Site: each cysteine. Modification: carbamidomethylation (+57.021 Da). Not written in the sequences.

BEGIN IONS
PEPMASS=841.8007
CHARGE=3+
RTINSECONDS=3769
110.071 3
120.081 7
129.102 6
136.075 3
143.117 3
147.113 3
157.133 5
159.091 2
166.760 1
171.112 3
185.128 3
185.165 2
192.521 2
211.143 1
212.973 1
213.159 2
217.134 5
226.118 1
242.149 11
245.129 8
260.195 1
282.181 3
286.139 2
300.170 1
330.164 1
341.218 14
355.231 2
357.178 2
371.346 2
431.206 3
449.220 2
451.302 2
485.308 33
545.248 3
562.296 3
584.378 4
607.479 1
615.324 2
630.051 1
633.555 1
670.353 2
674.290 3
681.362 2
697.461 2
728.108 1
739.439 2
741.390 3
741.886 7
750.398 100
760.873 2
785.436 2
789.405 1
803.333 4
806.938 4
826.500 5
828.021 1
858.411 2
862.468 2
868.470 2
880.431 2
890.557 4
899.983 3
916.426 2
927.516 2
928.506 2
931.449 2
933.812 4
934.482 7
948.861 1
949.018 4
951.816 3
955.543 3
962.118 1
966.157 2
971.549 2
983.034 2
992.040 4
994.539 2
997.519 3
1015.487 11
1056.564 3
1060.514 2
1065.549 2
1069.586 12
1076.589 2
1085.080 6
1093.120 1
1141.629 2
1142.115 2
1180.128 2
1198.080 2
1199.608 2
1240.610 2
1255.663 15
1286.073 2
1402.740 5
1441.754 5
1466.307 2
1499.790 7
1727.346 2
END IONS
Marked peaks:
m/z 120.081: imm F
m/z 129.102: y1-H2O
m/z 147.113: y1
m/z 157.133: int. IA-CO
m/z 159.091: imm W
m/z 185.128: int. IA
m/z 185.165: int. IV-CO
m/z 211.143: int. LP
m/z 213.159: int. IV
m/z 217.134: int. PF-CO
m/z 226.118: int. PQ
m/z 242.149: int. QI
m/z 245.129: int. PF
m/z 260.195: y2
m/z 282.181: int. ALP
m/z 330.164: int. DTI
m/z 431.206: int. PFW
m/z 485.308: y4
m/z 545.248: int. PFWN
m/z 584.378: y5
m/z 674.290: int. PFWNE
m/z 697.461: y6
m/z 741.390: y12-H2O²⁺
m/z 741.886: y12-NH3²⁺
m/z 750.398: y12²⁺
m/z 803.333: int. PFWNEE
m/z 806.938: y13²⁺
m/z 826.500: y7
m/z 955.543: y8
m/z 1069.586: y9
m/z 1180.128: b20-H2O²⁺
m/z 1255.663: y10
m/z 1402.740: y11
m/z 1499.790: y12
Possible sequences:
#1 (ac)-LKDTIARALPFWNEEIVPQIK | 99%
Mass error: -3.7 ppm | Matched intensity: 63% | Bond coverage: 12 of 20 | Residues whose order the peaks leave open: L1-A8, P18-Q19

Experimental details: Taxonomy: Homo sapiens. Recorded for this sample: clinical group: histologically normal; time: adult; material: liver; extract: SDS-PAGE gel protein fractionation; method: gel fractionation, LTQ Orbitrap Velos; fraction: 01. Frag. method: HCD.